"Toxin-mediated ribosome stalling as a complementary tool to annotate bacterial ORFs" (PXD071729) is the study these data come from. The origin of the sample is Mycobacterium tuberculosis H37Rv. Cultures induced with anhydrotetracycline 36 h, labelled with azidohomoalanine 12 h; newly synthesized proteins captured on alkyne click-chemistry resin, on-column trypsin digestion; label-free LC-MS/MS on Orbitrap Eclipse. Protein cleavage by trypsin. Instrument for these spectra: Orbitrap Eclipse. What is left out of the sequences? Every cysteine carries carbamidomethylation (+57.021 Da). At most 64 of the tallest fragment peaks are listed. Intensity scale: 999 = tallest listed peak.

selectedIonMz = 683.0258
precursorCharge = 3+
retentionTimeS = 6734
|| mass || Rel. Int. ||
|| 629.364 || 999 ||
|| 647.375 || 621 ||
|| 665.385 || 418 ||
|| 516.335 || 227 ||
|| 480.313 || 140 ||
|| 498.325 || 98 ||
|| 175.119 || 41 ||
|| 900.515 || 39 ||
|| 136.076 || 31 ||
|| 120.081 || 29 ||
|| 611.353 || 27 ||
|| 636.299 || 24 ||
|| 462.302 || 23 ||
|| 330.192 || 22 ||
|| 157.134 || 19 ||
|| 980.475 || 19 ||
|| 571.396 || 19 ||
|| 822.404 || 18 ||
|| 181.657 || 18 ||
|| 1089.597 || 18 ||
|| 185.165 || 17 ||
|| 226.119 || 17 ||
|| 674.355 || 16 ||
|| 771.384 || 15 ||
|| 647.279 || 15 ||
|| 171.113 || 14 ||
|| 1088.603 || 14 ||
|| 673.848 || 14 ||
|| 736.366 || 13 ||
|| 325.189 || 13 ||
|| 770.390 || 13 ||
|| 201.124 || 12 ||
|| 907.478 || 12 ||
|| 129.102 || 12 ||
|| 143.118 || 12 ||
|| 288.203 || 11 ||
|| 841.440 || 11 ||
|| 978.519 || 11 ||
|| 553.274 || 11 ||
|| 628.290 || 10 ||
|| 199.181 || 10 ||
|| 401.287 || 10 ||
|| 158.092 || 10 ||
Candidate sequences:
1. ALADEKVNILSASVTTSGDR	90%
PTMs: none; Theoretical neutral mass: 2046.0593 Da; Bond coverage: 5 of 19; Neutral mass: 2046.056 Da; Residues whose order the peaks leave open: A1-N8, S11-A12, S13-V14, T15-D19
Marked peaks: 157.134 [a(2)+] | 158.092 [y(1)-NH3+] | 175.119 [y(1)+] | 636.299 [y(6)+] | 822.404 [y(8)+] | 841.440 [b(8)+] | 980.475 [y(10)+]